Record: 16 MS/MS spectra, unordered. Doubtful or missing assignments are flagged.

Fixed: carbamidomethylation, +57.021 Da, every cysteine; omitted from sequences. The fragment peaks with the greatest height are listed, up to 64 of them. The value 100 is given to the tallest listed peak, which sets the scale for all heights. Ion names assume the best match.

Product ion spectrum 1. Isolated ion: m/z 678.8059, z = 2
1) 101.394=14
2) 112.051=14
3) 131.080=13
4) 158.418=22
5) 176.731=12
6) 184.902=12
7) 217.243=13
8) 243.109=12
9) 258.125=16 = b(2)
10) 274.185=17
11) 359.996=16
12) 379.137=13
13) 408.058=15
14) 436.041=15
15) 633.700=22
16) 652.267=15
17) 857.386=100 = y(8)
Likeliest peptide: AWNQPGNNGQDR (0.60); alternatively something else (0.40)

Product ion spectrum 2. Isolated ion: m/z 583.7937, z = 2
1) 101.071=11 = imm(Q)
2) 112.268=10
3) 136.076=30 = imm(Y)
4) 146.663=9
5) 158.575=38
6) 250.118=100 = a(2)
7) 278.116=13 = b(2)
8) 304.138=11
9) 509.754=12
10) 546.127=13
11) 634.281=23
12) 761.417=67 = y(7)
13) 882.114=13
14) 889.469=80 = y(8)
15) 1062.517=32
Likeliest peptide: NYQSNAQTIK (0.60); alternatively something else (0.40)

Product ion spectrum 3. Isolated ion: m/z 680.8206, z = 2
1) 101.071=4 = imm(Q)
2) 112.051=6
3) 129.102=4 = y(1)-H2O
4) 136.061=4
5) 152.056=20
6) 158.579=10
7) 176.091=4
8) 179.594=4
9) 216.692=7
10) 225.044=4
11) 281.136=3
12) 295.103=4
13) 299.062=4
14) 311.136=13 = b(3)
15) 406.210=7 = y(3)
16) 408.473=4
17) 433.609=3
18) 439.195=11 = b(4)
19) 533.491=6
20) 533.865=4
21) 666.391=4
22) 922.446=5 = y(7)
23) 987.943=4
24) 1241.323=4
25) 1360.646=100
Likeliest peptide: (pyro)-QAQQMQEKMQK (0.90)

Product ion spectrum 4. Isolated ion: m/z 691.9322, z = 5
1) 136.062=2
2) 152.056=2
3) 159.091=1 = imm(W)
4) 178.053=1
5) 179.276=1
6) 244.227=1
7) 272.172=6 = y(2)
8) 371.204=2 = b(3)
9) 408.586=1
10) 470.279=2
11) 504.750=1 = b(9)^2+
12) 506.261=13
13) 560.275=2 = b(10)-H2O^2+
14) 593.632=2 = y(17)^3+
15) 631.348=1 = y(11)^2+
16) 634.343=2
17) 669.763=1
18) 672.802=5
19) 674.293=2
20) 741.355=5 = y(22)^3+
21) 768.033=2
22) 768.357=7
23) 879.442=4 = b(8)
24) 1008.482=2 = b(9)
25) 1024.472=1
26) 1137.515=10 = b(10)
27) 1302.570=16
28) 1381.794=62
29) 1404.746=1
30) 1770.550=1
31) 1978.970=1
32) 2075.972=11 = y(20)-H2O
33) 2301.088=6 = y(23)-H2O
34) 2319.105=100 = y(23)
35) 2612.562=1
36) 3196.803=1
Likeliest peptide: DVRPPAGWEEPGASNNSGDNGSPKAPRPVDEPR (0.90)

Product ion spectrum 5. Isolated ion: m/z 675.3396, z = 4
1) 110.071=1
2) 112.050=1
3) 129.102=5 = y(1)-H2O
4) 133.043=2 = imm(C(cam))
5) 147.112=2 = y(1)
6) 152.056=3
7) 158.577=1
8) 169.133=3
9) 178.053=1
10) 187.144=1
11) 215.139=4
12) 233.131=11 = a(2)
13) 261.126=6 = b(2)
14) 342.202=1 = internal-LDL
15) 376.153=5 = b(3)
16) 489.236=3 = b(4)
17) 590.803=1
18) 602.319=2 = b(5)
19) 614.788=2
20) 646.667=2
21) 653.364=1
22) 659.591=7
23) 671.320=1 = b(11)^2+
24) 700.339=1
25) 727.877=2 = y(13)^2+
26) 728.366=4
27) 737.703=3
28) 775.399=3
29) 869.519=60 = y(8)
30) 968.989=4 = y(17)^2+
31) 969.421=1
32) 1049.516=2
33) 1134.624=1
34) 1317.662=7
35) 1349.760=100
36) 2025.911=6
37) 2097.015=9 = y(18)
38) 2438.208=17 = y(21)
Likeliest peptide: M(ox)LDLICPKEQPCDNVPATRPTVK (0.90)

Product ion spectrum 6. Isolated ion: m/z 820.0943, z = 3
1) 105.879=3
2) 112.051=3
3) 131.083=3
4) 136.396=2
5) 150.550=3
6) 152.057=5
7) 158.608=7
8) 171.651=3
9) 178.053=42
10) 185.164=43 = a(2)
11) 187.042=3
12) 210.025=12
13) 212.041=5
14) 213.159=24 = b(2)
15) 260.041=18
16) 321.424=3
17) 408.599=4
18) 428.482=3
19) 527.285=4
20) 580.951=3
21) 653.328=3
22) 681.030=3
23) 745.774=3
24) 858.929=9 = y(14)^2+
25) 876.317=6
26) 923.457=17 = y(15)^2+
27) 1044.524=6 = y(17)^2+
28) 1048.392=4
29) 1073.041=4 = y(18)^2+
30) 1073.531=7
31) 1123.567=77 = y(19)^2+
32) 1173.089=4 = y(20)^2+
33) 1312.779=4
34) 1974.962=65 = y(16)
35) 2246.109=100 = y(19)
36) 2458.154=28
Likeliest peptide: IVTGIEEQRQPQESAQQYVVR (0.90)

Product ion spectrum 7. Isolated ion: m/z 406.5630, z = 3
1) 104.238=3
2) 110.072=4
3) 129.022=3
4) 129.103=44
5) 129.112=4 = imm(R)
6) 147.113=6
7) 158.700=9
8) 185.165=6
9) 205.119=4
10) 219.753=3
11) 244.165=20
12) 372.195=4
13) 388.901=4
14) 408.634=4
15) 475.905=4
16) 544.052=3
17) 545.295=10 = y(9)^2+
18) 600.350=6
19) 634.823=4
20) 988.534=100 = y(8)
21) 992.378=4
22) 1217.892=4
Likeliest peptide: KTPGRLDFQR (0.60); alternatively something else (0.40)

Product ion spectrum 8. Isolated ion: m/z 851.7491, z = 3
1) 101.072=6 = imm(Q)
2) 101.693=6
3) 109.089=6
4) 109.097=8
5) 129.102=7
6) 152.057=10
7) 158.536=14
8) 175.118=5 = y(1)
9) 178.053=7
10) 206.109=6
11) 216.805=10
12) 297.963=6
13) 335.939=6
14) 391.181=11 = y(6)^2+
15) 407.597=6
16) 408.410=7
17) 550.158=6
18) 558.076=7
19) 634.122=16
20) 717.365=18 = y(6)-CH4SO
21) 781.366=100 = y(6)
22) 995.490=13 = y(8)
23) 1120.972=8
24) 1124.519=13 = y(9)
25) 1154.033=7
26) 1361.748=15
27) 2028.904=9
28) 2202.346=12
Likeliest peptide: AKEDNIEMQGTVLETLPNTM(ox)FR (0.60); alternatively something else (0.40)

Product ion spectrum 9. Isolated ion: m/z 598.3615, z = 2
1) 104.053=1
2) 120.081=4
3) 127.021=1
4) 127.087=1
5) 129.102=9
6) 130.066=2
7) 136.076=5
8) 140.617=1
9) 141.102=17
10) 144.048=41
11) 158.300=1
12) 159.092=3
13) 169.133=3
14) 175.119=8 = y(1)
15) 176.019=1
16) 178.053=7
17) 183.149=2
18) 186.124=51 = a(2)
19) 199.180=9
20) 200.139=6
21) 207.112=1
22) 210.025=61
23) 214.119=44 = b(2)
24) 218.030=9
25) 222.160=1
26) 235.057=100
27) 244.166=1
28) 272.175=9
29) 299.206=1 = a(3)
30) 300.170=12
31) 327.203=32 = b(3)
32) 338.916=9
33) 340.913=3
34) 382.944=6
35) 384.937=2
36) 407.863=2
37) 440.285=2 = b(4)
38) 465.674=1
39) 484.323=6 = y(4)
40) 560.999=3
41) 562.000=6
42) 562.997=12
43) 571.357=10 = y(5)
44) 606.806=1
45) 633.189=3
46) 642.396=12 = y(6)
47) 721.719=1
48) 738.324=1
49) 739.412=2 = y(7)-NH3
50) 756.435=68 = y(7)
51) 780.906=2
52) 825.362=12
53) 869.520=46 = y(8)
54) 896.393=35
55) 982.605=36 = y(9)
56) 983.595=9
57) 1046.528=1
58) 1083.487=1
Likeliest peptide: NVLINASPIVR (0.99)

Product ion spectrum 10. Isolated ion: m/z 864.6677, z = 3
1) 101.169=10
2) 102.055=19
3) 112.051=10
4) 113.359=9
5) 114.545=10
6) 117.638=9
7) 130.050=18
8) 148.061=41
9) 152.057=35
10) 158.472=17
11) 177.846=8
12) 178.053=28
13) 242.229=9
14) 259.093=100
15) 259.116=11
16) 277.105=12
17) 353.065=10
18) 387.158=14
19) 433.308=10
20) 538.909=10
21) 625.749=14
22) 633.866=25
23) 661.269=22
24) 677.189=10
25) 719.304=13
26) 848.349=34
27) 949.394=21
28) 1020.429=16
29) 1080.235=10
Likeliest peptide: unknown

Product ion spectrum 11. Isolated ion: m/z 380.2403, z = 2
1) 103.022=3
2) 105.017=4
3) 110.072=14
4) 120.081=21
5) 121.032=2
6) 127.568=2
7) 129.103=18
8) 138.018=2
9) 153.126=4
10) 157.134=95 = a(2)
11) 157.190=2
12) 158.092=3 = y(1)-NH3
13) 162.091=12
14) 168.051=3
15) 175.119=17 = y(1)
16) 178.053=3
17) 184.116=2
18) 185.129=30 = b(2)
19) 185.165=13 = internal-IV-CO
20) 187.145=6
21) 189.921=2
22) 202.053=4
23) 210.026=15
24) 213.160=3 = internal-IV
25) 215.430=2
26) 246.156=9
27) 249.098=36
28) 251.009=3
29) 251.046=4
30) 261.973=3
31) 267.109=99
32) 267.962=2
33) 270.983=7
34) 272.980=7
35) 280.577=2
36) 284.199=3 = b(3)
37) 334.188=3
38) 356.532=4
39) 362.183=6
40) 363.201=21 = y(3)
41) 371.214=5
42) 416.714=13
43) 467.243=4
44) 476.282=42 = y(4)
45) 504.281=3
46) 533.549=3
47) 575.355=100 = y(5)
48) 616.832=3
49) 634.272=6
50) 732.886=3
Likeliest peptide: AIVITSR (0.40); alternatively something else (0.60)

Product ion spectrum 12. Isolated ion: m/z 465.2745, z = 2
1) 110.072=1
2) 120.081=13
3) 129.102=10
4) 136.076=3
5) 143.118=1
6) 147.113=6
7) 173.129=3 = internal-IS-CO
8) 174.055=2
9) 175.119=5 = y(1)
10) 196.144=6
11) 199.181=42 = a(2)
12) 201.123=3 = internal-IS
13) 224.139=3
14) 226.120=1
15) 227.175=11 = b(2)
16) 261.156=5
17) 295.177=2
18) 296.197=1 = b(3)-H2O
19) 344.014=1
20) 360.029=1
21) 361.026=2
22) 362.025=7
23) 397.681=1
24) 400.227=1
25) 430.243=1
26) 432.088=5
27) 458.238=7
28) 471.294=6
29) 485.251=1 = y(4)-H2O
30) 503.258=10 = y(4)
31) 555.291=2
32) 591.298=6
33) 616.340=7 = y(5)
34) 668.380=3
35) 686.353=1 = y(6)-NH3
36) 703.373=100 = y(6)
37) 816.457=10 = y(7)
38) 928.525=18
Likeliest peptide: IISLAQER (0.95)

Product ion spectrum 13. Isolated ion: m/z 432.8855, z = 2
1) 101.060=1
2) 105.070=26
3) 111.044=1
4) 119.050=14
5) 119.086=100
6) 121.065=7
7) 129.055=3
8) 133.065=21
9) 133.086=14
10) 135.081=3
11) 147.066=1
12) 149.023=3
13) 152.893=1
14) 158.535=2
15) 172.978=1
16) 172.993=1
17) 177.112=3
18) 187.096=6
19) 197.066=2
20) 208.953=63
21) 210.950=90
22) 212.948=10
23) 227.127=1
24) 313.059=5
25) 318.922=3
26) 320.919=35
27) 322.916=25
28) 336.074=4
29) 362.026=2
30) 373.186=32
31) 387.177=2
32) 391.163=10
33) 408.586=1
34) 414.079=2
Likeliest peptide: unknown

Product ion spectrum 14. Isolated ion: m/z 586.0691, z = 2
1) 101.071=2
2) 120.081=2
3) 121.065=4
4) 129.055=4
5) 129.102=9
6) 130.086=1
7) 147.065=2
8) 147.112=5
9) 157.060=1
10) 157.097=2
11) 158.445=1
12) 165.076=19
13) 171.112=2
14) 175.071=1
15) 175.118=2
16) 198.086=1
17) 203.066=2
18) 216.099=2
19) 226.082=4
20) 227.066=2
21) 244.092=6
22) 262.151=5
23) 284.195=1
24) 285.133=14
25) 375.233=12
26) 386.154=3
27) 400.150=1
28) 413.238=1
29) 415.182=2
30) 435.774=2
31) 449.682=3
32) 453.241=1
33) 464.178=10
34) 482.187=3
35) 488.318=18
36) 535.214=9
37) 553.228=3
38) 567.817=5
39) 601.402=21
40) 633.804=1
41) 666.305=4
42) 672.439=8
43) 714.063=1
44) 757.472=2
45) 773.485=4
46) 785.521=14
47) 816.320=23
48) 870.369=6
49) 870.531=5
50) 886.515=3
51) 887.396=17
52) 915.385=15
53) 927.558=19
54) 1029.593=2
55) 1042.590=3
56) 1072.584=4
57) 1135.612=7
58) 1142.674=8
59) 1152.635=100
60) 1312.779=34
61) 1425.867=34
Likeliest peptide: unassigned

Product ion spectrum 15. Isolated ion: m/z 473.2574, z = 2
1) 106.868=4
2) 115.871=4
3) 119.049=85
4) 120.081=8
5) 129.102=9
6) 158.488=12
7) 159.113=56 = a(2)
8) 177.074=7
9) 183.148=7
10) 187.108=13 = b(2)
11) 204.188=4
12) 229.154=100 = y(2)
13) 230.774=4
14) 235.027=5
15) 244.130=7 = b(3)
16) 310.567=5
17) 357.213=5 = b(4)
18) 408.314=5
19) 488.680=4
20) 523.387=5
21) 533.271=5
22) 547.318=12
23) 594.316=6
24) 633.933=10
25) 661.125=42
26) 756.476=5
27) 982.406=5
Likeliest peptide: SVGLMTQPI (0.70); alternatively something else (0.30)

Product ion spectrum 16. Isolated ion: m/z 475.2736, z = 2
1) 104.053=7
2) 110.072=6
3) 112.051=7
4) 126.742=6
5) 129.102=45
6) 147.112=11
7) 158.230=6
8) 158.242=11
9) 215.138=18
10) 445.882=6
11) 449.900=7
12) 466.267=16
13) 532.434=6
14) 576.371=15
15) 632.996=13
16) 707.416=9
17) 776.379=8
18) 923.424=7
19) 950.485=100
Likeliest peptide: unassigned

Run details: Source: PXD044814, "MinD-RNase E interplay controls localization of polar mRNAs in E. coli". Material from Escherichia coli was analysed. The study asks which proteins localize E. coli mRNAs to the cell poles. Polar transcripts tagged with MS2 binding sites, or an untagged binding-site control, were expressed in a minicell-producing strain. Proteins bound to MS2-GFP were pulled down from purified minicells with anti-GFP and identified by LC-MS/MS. The enzyme used for digestion was trypsin. The peptides were measured on Q Exactive Plus. Multiply charged fragments may be listed at their singly charged m/z, since the data were charge-deconvoluted.